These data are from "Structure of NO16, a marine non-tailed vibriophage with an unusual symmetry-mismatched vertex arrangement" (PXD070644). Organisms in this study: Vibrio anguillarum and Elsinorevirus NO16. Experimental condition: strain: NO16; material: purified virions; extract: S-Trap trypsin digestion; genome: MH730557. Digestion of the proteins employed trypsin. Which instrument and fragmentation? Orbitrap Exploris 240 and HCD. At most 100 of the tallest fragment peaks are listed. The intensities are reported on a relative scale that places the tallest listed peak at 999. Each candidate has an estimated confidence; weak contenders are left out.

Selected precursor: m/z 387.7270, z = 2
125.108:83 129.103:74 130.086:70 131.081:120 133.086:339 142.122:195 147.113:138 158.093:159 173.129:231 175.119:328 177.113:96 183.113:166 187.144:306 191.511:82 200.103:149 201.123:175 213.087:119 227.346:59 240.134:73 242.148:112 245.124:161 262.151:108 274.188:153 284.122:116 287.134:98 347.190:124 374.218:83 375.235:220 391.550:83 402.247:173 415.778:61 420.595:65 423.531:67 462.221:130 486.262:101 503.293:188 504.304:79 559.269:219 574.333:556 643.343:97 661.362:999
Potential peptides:
1) LSAQISR 0.99
Error: -0.1 ppm
Intensity explained: 54%
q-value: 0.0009
From protein: cAMP-activated global transcriptional regulator CRP (crp, A0A191W6M0)
Location: 117-123
Species: Vibrio anguillarum
Precursor neutral mass: 773.439 Da
Stretches of unproven order: none
Fragment matches:
  158.09 y1-NH3
  173.13 a2
  175.12 y1
  183.11 b2-H2O
  200.10 internal AQ
  201.12 b2
  242.15 internal QI
  245.12 y2-NH3
  262.15 y2
  287.13 internal SAQ
  375.24 y3
  486.26 y4-NH3
  503.29 y4
  574.33 y5
  661.36 y6